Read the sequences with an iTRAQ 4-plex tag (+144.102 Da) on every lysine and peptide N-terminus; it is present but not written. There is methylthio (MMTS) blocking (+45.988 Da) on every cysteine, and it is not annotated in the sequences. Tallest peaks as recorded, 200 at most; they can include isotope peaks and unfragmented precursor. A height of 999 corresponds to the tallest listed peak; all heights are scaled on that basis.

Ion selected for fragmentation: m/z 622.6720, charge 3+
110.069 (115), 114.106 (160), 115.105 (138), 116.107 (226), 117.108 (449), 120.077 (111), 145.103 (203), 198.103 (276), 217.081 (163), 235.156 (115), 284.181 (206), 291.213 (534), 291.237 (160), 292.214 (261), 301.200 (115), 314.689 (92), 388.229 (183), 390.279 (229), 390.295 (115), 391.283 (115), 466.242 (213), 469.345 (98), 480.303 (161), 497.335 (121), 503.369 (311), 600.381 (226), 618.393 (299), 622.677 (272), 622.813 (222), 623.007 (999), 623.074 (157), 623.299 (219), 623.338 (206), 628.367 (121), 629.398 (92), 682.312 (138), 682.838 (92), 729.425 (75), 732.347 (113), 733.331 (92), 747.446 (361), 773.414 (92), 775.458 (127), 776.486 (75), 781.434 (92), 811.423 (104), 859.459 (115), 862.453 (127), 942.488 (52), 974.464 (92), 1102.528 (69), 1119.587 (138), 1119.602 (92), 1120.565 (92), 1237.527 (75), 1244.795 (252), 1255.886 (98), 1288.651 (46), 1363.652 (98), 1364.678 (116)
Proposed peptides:
* RPVMFTQDEDIVK, probability 0.99
PTMs: only the fixed ones
Formula: C77[13C]6H136N20[15N]2O24S
Calculated mass: 1864.9961 Da
Precursor error: -1.0 ppm
Bonds covered: 9 of 12
Order not shown by the fragments: R1-V3, T6-Q7
Fragment ions: 114.106 -> reporter; 115.105 -> reporter; 116.107 -> reporter; 117.108 -> reporter; 291.213 -> y1; 314.689 -> b4^2+; 388.229 -> b5^2+; 390.279 -> y2; 391.283 -> y2 M+1; 469.345 -> a3; 480.303 -> b3-17; 497.335 -> b3; 503.369 -> y3; 600.381 -> y4-18; 618.393 -> y4; 622.677 -> precursor^3+; 628.367 -> b4; 729.425 -> y5-18; 747.446 -> y5; 859.459 -> b6-17; 862.453 -> y6; 1102.528 -> b8-17; 1119.587 -> b8; 1363.652 -> b10

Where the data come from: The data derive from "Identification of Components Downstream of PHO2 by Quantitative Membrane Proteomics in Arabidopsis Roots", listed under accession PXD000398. Sample from Arabidopsis thaliana. The sample: material: root; fraction: SCX fraction 48. Proteolytic enzyme: trypsin. Instrument used: TripleTOF 5600.